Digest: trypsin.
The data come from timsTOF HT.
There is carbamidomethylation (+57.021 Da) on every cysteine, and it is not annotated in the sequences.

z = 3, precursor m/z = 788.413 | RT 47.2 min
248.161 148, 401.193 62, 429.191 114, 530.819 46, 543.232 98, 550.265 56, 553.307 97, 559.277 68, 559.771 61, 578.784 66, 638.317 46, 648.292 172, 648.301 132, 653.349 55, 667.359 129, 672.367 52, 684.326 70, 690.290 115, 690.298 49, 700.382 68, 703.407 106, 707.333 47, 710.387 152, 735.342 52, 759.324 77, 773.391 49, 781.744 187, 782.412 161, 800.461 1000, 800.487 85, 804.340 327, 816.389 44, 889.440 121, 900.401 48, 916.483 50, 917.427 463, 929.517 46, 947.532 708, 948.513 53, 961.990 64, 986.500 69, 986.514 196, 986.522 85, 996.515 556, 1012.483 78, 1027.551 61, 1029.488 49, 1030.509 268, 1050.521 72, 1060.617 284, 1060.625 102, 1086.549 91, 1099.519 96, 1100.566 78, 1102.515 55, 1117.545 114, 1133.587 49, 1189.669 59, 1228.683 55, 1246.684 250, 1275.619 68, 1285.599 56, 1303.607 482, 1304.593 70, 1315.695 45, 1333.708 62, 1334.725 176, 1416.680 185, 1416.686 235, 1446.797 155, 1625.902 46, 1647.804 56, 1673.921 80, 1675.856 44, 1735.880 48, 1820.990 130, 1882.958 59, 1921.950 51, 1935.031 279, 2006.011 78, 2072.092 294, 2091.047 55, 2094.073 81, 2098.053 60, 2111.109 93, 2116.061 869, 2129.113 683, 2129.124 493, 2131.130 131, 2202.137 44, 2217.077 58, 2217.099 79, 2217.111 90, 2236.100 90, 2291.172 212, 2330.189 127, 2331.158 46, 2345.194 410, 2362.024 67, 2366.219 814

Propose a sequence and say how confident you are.
AYGHNFNLLSGEIFPARLDTK (prob. 99%)

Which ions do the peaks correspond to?
248.161,y2
703.407,y6
800.461,y7
947.532,y8
1060.617,y9
1189.669,y10
1246.684,y11
1333.708,y12
667.359,y12²⁺
1446.797,y13
1673.921,y15
1820.990,y16
1935.031,y17
2072.092,y18
2129.113,y19
429.191,b4
543.232,b5
690.298,b6
804.340,b7
917.427,b8
1030.509,b9
1117.545,b10
559.277,b10²⁺
1303.607,b12
1416.686,b13
2116.061,b19
2217.111,b20
929.517,y8-H2O
1228.683,y11-H2O
1315.695,y12-H2O
1027.551,y18-H2O²⁺
2111.109,y19-H2O
900.401,b8-NH3
1099.519,b10-H2O
550.265,b10-H2O²⁺
578.784,b11-H2O²⁺
1285.599,b12-H2O
2098.053,b19-H2O
401.193,a4
1275.619,a12
782.412,prec-H2O³⁺
553.307,int. PARLD

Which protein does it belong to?
Fibrobacter succinogenes major paralogous domain-containing protein (D1632_06130, A0A3M7LB12), residues 601 to 621.

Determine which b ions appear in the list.
b4, b5, b6, b7, b8, b9, b10, b12, b13, b19 and b20.

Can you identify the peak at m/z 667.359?
At m/z 667.359 the ion is y12²⁺, which denotes the last 12 residues (SGEIFPARLDTK), charge 2+.